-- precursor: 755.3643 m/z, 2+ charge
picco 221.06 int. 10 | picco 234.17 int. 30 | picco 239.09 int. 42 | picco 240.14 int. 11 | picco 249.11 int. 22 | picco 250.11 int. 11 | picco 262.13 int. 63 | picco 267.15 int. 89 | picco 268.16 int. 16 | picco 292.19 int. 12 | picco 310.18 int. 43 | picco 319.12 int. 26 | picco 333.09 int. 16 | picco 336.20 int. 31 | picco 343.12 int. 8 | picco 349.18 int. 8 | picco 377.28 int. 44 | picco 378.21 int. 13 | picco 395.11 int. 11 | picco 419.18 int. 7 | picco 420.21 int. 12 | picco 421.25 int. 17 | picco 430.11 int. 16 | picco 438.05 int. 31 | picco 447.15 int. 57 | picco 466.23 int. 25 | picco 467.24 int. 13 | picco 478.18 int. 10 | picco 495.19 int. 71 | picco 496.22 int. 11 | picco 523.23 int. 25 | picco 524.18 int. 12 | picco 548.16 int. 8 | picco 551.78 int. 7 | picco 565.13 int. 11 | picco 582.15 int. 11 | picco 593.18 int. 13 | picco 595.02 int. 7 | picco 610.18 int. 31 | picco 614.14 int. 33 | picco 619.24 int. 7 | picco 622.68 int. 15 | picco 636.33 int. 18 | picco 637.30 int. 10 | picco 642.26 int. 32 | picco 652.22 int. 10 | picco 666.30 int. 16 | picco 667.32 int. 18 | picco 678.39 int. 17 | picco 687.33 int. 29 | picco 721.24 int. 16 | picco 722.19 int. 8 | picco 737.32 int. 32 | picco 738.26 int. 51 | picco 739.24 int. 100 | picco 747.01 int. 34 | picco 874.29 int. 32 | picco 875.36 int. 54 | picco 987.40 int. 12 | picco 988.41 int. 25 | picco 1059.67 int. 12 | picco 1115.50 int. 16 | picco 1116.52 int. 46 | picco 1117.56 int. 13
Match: HEQGAIHAAEGYAR (0.99)
PTMs: none
Precursor error: +1.3 ppm
Intensity explained: 29%
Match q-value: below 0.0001
Assignments:
picco 221.06 int. 10 n/a | picco 234.17 int. 30 n/a | picco 239.09 int. 42 a_2 | picco 240.14 int. 11 n/a | picco 249.11 int. 22 b_2-H2O | picco 250.11 int. 11 n/a | picco 262.13 int. 63 n/a | picco 267.15 int. 89 b_2 | picco 268.16 int. 16 n/a | picco 292.19 int. 12 n/a | picco 310.18 int. 43 n/a | picco 319.12 int. 26 n/a | picco 333.09 int. 16 n/a | picco 336.20 int. 31 n/a | picco 343.12 int. 8 n/a | picco 349.18 int. 8 n/a | picco 377.28 int. 44 n/a | picco 378.21 int. 13 n/a | picco 395.11 int. 11 b_3 | picco 419.18 int. 7 n/a | picco 420.21 int. 12 n/a | picco 421.25 int. 17 n/a | picco 430.11 int. 16 n/a | picco 438.05 int. 31 y_8 2+ | picco 447.15 int. 57 n/a | picco 466.23 int. 25 y_4 | picco 467.24 int. 13 n/a | picco 478.18 int. 10 n/a | picco 495.19 int. 71 a_5 | picco 496.22 int. 11 n/a | picco 523.23 int. 25 b_5 | picco 524.18 int. 12 n/a | picco 548.16 int. 8 n/a | picco 551.78 int. 7 n/a | picco 565.13 int. 11 n/a | picco 582.15 int. 11 n/a | picco 593.18 int. 13 n/a | picco 595.02 int. 7 n/a | picco 610.18 int. 31 n/a | picco 614.14 int. 33 n/a | picco 619.24 int. 7 b_6-NH3 | picco 622.68 int. 15 n/a | picco 636.33 int. 18 b_6 | picco 637.30 int. 10 n/a | picco 642.26 int. 32 n/a | picco 652.22 int. 10 n/a | picco 666.30 int. 16 y_6 | picco 667.32 int. 18 n/a | picco 678.39 int. 17 n/a | picco 687.33 int. 29 n/a | picco 721.24 int. 16 n/a | picco 722.19 int. 8 n/a | picco 737.32 int. 32 y_7 | picco 738.26 int. 51 n/a | picco 739.24 int. 100 n/a | picco 747.01 int. 34 n/a | picco 874.29 int. 32 y_8 | picco 875.36 int. 54 n/a | picco 987.40 int. 12 y_9 | picco 988.41 int. 25 n/a | picco 1059.67 int. 12 n/a | picco 1115.50 int. 16 y_11 | picco 1116.52 int. 46 n/a | picco 1117.56 int. 13 n/a

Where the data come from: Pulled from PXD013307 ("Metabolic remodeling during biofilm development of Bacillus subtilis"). Species: Bacillus subtilis subsp. subtilis NCIB 3610 = ATCC 6051 = DSM 10. Sample details: strain: NCIB 3610; material: pellicle biofilm cells; time: 32 h. The digesting enzyme was trypsin. Precursors were fragmented using HCD. Fragment tolerance: 0.5 m/z.